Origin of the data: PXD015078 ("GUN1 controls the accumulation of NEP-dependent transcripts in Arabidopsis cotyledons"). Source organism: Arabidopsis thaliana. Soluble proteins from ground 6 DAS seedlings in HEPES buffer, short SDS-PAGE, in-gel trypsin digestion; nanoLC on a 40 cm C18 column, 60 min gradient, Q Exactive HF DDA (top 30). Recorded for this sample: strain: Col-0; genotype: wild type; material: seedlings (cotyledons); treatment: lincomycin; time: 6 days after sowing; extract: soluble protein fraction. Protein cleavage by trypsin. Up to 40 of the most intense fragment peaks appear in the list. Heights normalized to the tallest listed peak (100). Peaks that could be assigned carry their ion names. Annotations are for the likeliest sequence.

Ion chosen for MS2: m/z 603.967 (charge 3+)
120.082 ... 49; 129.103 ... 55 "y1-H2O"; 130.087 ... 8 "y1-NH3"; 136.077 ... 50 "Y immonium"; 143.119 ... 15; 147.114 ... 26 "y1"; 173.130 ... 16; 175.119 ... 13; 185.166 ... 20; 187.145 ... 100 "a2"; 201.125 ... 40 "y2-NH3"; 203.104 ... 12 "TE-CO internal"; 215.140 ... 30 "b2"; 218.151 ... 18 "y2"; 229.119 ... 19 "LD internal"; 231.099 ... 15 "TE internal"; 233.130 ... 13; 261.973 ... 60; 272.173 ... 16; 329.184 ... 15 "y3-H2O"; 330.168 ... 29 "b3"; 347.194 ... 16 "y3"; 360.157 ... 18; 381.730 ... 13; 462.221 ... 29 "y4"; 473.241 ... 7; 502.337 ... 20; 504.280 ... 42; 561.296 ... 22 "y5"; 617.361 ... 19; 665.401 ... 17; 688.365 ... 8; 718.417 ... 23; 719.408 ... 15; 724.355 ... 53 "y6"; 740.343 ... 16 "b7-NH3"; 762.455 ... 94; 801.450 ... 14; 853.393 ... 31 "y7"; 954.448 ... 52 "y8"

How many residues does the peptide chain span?
Length: 16 residues.

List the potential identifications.
TLDIAENVTEYVDEAK
Certainty: 0.99